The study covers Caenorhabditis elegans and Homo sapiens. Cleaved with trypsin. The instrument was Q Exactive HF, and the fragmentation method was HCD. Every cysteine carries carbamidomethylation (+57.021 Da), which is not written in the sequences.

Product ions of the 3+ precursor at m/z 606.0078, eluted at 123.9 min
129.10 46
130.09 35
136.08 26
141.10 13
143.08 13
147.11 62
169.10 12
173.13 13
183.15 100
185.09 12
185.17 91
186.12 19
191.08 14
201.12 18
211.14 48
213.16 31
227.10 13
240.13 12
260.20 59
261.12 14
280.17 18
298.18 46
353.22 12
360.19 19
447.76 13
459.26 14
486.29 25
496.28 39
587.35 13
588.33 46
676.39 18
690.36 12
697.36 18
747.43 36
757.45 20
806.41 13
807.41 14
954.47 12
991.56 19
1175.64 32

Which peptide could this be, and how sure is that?
IVPLSMPSPHAVTPELK - 99%

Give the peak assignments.
147.11 [y1]; 260.20 [y2]; 486.29 [y4]; 587.35 [y5]; 757.45 [y7]; 447.76 [y8 2+]; 991.56 [y9]; 496.28 [y9 2+]; 1175.64 [y11]; 588.33 [y11 2+]; 697.36 [y13 2+]; 213.16 [b2]; 129.10 [y1-H2O]; 130.09 [y1-NH3]; 185.17 [a2]; 173.13 [int(LS-CO)]; 183.15 [int(PL-CO)]; 185.09 [int(PS)]; 201.12 [int(LS)]; 211.14 [int(PL)]; 227.10 [int(PE)]; 280.17 [int(PLS-H2O)]; 298.18 [int(PLS)]

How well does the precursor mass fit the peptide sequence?
The deviation from the calculated m/z of 606.0061 is +2.8 ppm.

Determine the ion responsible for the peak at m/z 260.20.
What appears at m/z 260.20 is y2, namely the last 2 residues (LK), charge 1+.